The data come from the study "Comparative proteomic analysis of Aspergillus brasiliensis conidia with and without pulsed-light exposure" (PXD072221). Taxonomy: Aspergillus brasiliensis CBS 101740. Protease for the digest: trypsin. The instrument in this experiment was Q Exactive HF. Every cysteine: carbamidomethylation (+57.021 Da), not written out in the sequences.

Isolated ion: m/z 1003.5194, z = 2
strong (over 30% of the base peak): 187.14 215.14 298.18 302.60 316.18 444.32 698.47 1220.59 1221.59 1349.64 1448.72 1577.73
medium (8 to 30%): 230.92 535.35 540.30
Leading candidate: TITLEVESSDTIDNVKNK (prob. 90%)
Modifications: none | Elemental formula: C84H144N22O34 | Calculated monoisotopic mass: 2005.0215 Da | Mass error: +1.4 ppm | Matched intensity: 65% | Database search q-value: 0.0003 | From protein: Ubiquitin-like domain-containing protein (ASPBRDRAFT_196456, A0A1L9UGU9) | Precursor neutral mass: 2005.024 Da | Residues whose order the peaks leave open: T1-I2, S8-K18
Matched peaks: {"187.14": "a2", "215.14": "b2", "298.18": "b3-H2O", "316.18": "b3", "540.30": "b5-H2O", "1220.59": "y11", "1221.59": "y11 13C", "1349.64": "y12", "1448.72": "y13", "1577.73": "y14"}